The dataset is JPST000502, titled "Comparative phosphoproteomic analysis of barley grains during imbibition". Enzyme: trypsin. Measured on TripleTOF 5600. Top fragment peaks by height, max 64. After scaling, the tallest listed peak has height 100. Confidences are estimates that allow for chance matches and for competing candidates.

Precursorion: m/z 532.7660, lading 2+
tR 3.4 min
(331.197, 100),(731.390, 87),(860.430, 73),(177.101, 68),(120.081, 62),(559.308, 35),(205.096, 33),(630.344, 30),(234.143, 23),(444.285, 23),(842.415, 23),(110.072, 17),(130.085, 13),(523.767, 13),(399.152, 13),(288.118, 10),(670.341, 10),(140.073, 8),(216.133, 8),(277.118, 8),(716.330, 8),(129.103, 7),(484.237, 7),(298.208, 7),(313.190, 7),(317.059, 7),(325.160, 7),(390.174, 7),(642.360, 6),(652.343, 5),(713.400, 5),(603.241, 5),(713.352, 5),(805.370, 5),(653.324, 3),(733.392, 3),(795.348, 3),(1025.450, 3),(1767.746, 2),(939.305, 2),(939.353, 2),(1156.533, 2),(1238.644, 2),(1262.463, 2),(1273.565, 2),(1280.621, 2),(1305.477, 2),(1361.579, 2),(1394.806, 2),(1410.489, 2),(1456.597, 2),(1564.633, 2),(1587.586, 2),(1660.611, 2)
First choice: GFETADLPSK
Posterior probability: 0.99
PTMs: none
Monoisotopic mass: 1063.5186 Da
Share of listed intensity explained: 81%
Backbone bonds with an ion: 7 of 9
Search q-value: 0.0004
Precursor neutral mass: 1063.517 Da
Stretches of unproven order: G1-F2, S9-K10
Marked peaks: 234.143 = y2, 331.197 = y3, 444.285 = y4, 559.308 = y5, 630.344 = y6, 731.390 = y7, 860.430 = y8, 205.096 = b2, 129.103 = y1-H2O, 130.085 = y1-NH3, 216.133 = y2-H2O, 313.190 = y3-H2O, 842.415 = y8-H2O, 603.241 = b6-H2O, 716.330 = b7-H2O, 177.101 = a2, 523.767 = p-H2O++, 277.118 = int FE, 288.118 = int TAD, 120.081 = imm F